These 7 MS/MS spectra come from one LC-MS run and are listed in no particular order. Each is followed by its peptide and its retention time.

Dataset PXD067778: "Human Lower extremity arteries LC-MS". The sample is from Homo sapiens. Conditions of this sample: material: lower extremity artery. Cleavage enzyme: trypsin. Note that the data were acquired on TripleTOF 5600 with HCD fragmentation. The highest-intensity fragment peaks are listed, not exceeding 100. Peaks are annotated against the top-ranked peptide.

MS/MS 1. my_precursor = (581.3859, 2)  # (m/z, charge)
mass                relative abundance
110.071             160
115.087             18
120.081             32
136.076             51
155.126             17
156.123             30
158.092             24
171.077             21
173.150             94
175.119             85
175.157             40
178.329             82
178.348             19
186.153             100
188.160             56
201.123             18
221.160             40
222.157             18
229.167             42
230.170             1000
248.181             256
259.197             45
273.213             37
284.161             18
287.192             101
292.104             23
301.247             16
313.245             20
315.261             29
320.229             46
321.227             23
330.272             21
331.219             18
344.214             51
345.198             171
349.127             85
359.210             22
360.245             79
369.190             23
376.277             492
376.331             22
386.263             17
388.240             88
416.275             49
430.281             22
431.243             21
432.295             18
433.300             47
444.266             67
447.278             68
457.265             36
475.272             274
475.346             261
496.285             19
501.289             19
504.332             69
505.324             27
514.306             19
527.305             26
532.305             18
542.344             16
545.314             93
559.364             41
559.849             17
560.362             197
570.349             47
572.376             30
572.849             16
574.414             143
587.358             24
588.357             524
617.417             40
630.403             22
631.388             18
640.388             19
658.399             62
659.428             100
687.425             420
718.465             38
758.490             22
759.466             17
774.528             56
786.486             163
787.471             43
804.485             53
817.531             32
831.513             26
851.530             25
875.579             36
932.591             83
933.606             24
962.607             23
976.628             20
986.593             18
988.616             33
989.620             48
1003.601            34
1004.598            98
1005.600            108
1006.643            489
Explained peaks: {"376.277": "y1 +K[TMT6plex]", "475.346": "y2 +V", "574.414": "y3 +V", "774.528": "y5 +SL", "875.579": "y6 +T", "287.192": "b1 +[TMT6plex]-G", "388.240": "b2 +T", "475.272": "b3 +S", "588.357": "b4 +L", "687.425": "b5 +V", "457.265": "b3-H2O", "570.349": "b4-H2O", "259.197": "a1", "360.245": "a2", "447.278": "a3", "560.362": "a4", "659.428": "a5", "572.376": "precursor-H2O++", "230.170": "intact tag"}
Peptide call: [TMT6plex]-GTSLVVK[TMT6plex], probability 0.99
Eluted at 44.4 min

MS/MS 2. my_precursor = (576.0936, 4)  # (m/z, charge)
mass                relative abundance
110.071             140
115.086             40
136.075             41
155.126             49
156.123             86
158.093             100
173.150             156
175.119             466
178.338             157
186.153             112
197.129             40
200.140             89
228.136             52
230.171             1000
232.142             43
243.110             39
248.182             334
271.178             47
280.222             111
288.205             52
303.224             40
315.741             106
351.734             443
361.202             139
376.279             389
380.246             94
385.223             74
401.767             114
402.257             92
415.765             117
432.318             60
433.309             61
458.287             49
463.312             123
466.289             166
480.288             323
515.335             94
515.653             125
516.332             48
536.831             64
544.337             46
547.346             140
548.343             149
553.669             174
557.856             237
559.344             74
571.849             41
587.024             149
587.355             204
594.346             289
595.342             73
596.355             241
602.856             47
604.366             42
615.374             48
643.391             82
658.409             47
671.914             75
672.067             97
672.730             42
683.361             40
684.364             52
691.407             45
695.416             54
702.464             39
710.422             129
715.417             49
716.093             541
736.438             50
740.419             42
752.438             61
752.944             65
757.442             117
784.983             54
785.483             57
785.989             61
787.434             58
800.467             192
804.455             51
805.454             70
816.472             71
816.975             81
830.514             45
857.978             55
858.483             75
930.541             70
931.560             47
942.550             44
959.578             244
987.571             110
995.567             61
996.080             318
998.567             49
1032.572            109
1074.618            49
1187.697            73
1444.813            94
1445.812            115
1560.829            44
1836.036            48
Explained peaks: {"175.119": "y1 +R", "288.205": "y2 +I", "515.335": "y4 +IN", "643.391": "y5 +Q", "757.442": "y6 +N", "557.856": "y7++ +K[TMT6plex]", "615.374": "y8++ +D", "671.914": "y9++ +I", "736.438": "y10++ +E", "800.467": "y12++ +GA", "857.978": "y13++ +D", "702.464": "b2 +[TMT6plex]-K[TMT6plex]D", "351.734": "b2++", "380.246": "b3++ +G", "415.765": "b4++ +A", "959.578": "b5 +E", "480.288": "b5++", "536.831": "b6++ +I", "594.346": "b7++ +D", "515.653": "b8+++ +K[TMT6plex]", "553.669": "b9+++ +N", "596.355": "b10+++ +Q", "672.067": "b12+++ +IN", "158.093": "y1-NH3", "271.178": "y2-NH3", "385.223": "y3-NH3", "740.419": "y6-NH3", "942.550": "b5-NH3", "571.849": "precursor-NH3++++", "230.171": "intact tag", "858.483": "y13++ M+1"}
Peptide call: [TMT6plex]-K[TMT6plex]DGAEIDK[TMT6plex]NQINIR, probability 0.99
Eluted at 45.3 min

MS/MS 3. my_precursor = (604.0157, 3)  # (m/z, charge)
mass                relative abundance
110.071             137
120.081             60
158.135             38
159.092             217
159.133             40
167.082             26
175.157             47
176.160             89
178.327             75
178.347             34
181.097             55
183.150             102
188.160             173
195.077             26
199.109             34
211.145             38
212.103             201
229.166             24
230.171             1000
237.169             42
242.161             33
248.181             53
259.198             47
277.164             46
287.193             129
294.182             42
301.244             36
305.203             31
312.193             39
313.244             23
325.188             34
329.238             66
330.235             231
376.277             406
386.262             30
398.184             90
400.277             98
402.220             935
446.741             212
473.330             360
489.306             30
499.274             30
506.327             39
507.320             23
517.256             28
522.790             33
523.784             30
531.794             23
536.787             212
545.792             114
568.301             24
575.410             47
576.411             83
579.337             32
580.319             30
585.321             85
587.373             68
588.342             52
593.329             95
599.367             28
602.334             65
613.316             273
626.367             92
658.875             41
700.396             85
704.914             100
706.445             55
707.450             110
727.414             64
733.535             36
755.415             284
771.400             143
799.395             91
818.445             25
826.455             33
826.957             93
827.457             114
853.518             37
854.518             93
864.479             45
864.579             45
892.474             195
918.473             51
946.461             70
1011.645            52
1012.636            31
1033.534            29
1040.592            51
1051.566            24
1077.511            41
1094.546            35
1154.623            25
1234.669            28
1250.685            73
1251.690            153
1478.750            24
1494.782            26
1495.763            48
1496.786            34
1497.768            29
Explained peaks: {"376.277": "y1 +K[TMT6plex]", "733.535": "y2 +K[TMT6plex]", "864.579": "y3 +M", "1011.645": "y4 +F", "506.327": "y4++", "599.367": "y5++ +W", "704.914": "y7++ +PN", "287.193": "b1 +[TMT6plex]-G", "402.220": "b2 +D", "499.274": "b3 +P", "613.316": "b4 +N", "799.395": "b5 +W", "946.461": "b6 +F", "1077.511": "b7 +M", "259.198": "a1", "585.321": "a4", "771.400": "a5", "918.473": "a6", "398.184": "int(PNW)", "120.081": "immonium F", "159.092": "immonium W", "230.171": "intact tag"}
Peptide call: [TMT6plex]-GDPNWFMK[TMT6plex]K[TMT6plex], probability 0.99
Eluted at 60.1 min

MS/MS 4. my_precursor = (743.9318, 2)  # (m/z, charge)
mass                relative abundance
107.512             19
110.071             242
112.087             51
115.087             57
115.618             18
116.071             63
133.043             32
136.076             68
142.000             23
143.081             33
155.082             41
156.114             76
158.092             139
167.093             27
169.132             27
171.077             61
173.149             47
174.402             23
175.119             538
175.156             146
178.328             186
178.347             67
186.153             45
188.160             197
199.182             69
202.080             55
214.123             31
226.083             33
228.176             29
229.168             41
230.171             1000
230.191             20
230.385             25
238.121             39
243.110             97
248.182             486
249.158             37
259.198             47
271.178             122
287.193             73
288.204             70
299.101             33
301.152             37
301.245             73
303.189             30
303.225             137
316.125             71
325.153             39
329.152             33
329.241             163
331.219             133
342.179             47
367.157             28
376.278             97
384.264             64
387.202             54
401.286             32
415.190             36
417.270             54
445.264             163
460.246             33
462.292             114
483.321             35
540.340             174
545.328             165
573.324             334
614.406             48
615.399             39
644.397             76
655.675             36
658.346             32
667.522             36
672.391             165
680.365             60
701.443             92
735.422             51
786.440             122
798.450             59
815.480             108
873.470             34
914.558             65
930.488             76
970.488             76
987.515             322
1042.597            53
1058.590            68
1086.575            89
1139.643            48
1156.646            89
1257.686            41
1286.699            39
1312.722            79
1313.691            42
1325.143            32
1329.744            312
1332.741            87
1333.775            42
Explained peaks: {"175.119": "y1 +R", "288.204": "y2 +L", "401.286": "y3 +L", "614.406": "y6 +GGV", "701.443": "y7 +S", "815.480": "y8 +N", "914.558": "y9 +V", "1042.597": "y10 +Q", "1156.646": "y11 +N", "331.219": "b1 +[TMT6plex]-T", "445.264": "b2 +N", "573.324": "b3 +Q", "672.391": "b4 +V", "786.440": "b5 +N", "873.470": "b6 +S", "930.488": "b7 +G", "987.515": "b8 +G", "1086.575": "b9 +V", "1312.722": "b11 +LL", "158.092": "y1-NH3", "271.178": "y2-NH3", "384.264": "y3-NH3", "483.321": "y4-NH3", "540.340": "y5-NH3", "798.450": "y8-NH3", "970.488": "b8-NH3", "303.225": "a1", "417.270": "a2", "545.328": "a3", "644.397": "a4", "1058.590": "a9", "735.422": "precursor-NH3++", "243.110": "int(NQ)", "301.152": "int(VNS)", "316.125": "int(NSGG)", "342.179": "int(NQV)", "112.087": "immonium R-NH3", "230.171": "intact tag"}
Peptide call: [TMT6plex]-TNQVNSGGVLLR, probability 0.99
Eluted at 44.3 min

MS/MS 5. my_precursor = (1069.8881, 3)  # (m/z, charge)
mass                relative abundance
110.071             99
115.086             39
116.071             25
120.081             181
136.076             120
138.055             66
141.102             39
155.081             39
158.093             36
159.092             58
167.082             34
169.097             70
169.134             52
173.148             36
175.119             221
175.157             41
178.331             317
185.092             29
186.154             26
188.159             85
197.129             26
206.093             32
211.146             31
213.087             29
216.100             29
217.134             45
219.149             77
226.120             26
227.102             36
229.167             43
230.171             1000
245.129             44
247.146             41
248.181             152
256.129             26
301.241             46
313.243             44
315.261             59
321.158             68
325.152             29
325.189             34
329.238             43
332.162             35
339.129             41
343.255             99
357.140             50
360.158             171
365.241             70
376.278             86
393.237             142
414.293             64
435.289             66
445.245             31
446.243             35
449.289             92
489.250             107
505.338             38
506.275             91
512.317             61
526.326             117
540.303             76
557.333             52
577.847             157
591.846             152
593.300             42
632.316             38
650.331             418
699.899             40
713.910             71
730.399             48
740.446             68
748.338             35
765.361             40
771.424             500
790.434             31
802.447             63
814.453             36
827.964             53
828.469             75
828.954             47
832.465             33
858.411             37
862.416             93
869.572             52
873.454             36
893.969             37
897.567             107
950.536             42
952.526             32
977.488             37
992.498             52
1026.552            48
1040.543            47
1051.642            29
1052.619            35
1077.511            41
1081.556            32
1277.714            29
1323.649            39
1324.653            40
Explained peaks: {"175.119": "y1 +R", "506.275": "y4 +PAY", "593.300": "y5 +S", "650.331": "y6 +G", "765.361": "y7 +D", "862.416": "y8 +P", "1077.511": "y10 +TN", "1323.649": "y12 +FV", "393.237": "b1 +[TMT6plex]-Y", "540.303": "b2 +F", "897.567": "b3 +K[TMT6plex]", "449.289": "b3++", "1051.642": "b5 +PG", "526.326": "b5++", "591.846": "b6++ +M", "713.910": "b8++ +PF", "771.424": "b9++ +D", "827.964": "b10++ +L", "158.093": "y1-NH3", "321.158": "y2-NH3", "489.250": "y4-NH3", "245.129": "y4-NH3++", "632.316": "y6-H2O", "748.338": "y7-NH3", "365.241": "a1", "512.317": "a2", "869.572": "a3", "332.162": "int(PAY)", "360.158": "int(PFD)", "120.081": "immonium F", "136.076": "immonium Y", "230.171": "intact tag", "828.469": "b10++ M+1", "1324.653": "y12 M+1"}
Peptide call: [TMT6plex]-YFK[TMT6plex]PGMPFDLMVFVTNPDGSPAYR, probability 0.99
Eluted at 88.9 min

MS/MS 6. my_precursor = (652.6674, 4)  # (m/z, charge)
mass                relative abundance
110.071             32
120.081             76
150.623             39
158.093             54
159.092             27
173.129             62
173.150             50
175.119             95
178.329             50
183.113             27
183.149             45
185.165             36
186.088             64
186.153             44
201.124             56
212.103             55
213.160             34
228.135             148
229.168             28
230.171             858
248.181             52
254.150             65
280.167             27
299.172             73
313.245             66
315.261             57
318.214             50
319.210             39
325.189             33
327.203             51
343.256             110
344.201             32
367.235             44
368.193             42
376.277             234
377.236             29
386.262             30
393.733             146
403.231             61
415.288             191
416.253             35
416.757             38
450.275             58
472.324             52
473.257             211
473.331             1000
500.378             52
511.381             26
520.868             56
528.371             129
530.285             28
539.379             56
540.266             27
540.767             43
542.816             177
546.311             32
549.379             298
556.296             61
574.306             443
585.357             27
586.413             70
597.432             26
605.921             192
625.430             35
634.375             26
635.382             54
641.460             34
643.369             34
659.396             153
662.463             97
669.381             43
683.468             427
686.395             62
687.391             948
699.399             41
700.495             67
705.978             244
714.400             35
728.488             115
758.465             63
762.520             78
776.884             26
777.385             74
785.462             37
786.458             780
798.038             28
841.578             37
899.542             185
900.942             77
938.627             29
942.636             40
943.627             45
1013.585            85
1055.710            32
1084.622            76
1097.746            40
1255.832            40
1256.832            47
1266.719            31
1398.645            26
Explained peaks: {"376.277": "y1 +K[TMT6plex]", "473.331": "y2 +P", "586.413": "y3 +L", "683.468": "y4 +P", "520.868": "y5++ +K[TMT6plex]", "1097.746": "y6 +G", "549.379": "y6++", "605.921": "y7++ +L", "662.463": "y8++ +I", "705.978": "y9++ +S", "762.520": "y10++ +I", "798.038": "y11++ +A", "473.257": "b3 +[TMT6plex]-AGD", "574.306": "b4 +T", "687.391": "b5 +I", "786.458": "b6 +V", "899.542": "b7 +L", "1013.585": "b8 +N", "1084.622": "b9 +A", "556.296": "b4-H2O", "669.381": "b5-H2O", "1266.719": "b11-H2O", "546.311": "a4", "659.396": "a5", "758.465": "a6", "158.093": "int(NA-CO)", "173.129": "int(IS-CO)", "183.113": "int(IS-H2O)", "185.165": "int(IV-CO)", "186.088": "int(NA)", "201.124": "int(IS)", "213.160": "int(IV)", "228.135": "int(LN)", "299.172": "int(LNA)", "327.203": "int(VLN)", "415.288": "int(GK[TMT6plex])", "528.371": "int(LGK[TMT6plex])", "625.430": "int(LGK[TMT6plex]P)", "641.460": "int(ILGK[TMT6plex])", "230.171": "intact tag"}
Peptide call: [TMT6plex]-AGDTIVLNAISILGK[TMT6plex]PLPK[TMT6plex], probability 0.99
Eluted at 86.2 min

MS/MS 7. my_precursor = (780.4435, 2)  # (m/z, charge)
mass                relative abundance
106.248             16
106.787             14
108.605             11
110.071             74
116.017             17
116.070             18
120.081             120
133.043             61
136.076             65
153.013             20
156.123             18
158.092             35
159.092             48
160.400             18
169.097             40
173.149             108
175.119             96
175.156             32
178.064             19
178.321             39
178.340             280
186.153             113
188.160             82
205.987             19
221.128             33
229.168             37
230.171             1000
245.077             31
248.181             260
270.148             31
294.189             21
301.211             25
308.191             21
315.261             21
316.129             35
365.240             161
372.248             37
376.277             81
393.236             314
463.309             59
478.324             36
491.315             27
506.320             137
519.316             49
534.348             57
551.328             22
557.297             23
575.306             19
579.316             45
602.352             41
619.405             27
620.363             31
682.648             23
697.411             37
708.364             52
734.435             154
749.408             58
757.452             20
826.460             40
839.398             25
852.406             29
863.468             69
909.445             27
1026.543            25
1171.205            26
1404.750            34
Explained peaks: {"376.277": "y1 +K[TMT6plex]", "463.309": "y2 +S", "534.348": "y3 +A", "697.411": "y4 +Y", "826.460": "y5 +E", "393.236": "b1 +[TMT6plex]-Y", "506.320": "b2 +L", "619.405": "b3 +L", "734.435": "b4 +D", "863.468": "b5 +E", "1026.543": "b6 +Y", "365.240": "a1", "478.324": "a2", "136.076": "immonium Y", "230.171": "intact tag"}
Peptide call: [TMT6plex]-YLLDEYASK[TMT6plex], probability 0.99
Eluted at 67.3 min